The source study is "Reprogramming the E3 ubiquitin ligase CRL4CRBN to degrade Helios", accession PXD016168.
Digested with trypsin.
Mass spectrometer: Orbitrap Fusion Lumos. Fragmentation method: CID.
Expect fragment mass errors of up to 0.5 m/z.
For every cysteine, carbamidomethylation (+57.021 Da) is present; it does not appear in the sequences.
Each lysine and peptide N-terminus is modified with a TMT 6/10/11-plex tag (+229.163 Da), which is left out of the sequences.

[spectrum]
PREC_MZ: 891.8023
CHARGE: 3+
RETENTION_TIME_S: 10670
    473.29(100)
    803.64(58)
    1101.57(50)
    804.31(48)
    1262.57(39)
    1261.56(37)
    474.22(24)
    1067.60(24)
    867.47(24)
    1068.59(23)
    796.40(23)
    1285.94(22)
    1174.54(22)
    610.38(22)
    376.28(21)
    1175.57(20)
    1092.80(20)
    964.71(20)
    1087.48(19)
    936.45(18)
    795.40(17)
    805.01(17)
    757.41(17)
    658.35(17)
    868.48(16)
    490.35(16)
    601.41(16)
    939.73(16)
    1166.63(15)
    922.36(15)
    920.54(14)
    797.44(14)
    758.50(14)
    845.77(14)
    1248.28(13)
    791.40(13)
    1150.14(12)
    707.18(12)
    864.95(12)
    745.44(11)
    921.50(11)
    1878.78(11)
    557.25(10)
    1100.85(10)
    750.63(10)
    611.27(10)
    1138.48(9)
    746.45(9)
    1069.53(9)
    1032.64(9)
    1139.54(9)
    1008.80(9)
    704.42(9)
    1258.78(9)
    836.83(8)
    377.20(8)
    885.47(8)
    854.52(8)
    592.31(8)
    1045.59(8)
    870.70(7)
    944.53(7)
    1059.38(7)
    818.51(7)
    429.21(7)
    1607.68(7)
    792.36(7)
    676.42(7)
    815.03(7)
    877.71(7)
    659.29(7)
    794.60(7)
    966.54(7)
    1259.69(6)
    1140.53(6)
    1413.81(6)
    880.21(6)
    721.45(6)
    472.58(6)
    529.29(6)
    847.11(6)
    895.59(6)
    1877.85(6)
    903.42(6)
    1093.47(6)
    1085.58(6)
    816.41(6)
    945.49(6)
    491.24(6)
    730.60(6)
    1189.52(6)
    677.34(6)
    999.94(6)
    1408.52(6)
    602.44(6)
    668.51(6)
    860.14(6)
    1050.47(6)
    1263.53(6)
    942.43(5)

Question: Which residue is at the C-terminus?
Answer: Residue: lysine (K).

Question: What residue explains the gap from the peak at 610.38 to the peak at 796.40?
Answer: Measured gap 186.02 versus residue mass 186.08: a match to tryptophan (W).

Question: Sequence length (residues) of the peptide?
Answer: The peptide is 18 residues long.

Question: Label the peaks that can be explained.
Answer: 376.28 = y_1 +K, 473.29 = y_2 +P, 610.38 = y_3 +H, 796.40 = y_4 +W, 867.47 = y_5 +A, 966.54 = y_6 +V, 1067.60 = y_7 +T, 707.18 = y_10++ +PTF, 750.63 = y_11++ +S, 815.03 = y_12++ +E, 1008.80 = y_15++ +VQC, 529.29 = b_2 +LW, 757.41 = b_4 +EV, 885.47 = b_5 +Q, 1045.59 = b_6 +C, 1174.54 = b_7 +E, 1261.56 = b_8 +S, 803.64 = b_11++ +PTF, 854.52 = b_12++ +T, 1877.85 = b_14 +VA, 939.73 = b_14++, 1032.64 = b_15++ +W, 1100.85 = b_16++ +H, 592.31 = y_3-H2O, 1050.47 = y_7-NH3, 721.45 = b_10-H2O++, 658.35 = b_3 or y_9++, 474.22 = y_2 M+1, 611.27 = y_3 M+1, 797.44 = y_4 M+1, 1175.57 = b_7 M+1

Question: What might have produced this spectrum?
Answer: LWEVQCESPTFTVAWHPK
Chance of being right: 0.99

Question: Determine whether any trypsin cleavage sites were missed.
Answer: Zero missed sites.

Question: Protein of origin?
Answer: THO complex subunit 3 (THOC3, Q96J01), residues 301 to 318.

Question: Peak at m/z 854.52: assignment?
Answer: The ion b_12++ accounts for m/z 854.52: the first 12 residues (LWEVQCESPTFT), charge 2+.

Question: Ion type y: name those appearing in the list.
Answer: y1, y2, y3, y4, y5, y6, y7, y10, y11, y12 and y15.